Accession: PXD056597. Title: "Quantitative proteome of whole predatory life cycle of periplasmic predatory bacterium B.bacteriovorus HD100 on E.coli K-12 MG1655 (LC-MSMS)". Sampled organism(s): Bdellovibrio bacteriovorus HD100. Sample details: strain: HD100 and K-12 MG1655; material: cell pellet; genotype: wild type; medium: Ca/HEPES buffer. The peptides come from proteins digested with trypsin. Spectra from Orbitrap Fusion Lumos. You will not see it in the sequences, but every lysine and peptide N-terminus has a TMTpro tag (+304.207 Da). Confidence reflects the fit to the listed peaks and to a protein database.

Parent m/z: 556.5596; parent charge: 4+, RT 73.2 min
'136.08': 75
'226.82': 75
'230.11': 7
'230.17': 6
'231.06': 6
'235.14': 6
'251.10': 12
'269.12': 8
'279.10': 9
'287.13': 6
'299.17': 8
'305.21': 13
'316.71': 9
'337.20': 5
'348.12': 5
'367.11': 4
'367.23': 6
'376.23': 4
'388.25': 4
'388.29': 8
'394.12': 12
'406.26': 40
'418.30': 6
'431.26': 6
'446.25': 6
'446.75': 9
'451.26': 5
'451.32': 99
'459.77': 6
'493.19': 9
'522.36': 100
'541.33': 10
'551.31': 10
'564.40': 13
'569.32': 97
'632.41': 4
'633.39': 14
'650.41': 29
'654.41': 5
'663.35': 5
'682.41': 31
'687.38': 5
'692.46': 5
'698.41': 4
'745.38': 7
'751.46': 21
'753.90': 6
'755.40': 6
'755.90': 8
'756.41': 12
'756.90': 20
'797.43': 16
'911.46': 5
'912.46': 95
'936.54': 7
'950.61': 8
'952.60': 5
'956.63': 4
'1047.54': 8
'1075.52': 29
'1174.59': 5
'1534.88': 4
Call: TYLDDYVIGQTQAK [0.99]
Modified residues: only the fixed ones
Chemical formula: C88[13C]14H161N19[15N]4O31
Error: +0.6 ppm
Explained intensity: 75%
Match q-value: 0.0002
From protein: ATP-dependent Clp protease ATP-binding subunit ClpX (clpX, Q6MH12)
Taxon: Bdellovibrio bacteriovorus
Measured neutral mass: 2222.209 Da
Assignments:
y(1) +K: 451.32
y(2) +A: 522.36
y(3) +Q: 650.41
y(4) +T: 751.46
y(4)(2+): 376.23
y(6) +GQ: 936.54
b(1) +T: 406.26
b(2) +Y: 569.32
b(3) +L: 682.41
b(4) +D: 797.43
b(5) +D: 912.46
b(6) +Y: 1075.52
b(7) +V: 1174.59
y(3)-H2O: 632.41
y(3)-NH3: 633.39
y(4)-H2O(2+): 367.23
y(5)-H2O(2+): 431.26
y(6)-H2O(2+): 459.77
b(2)-H2O: 551.31
a(2): 541.33
a(3): 654.41
internal-QT: 230.11
internal-DD: 231.06
internal-DY-CO: 251.10
internal-GQT-H2O: 269.12
internal-DY: 279.10
internal-GQT: 287.13
internal-IGQ: 299.17
internal-DDY: 394.12
internal-DDYV: 493.19
Imm-Y: 136.08
tag ion: 305.21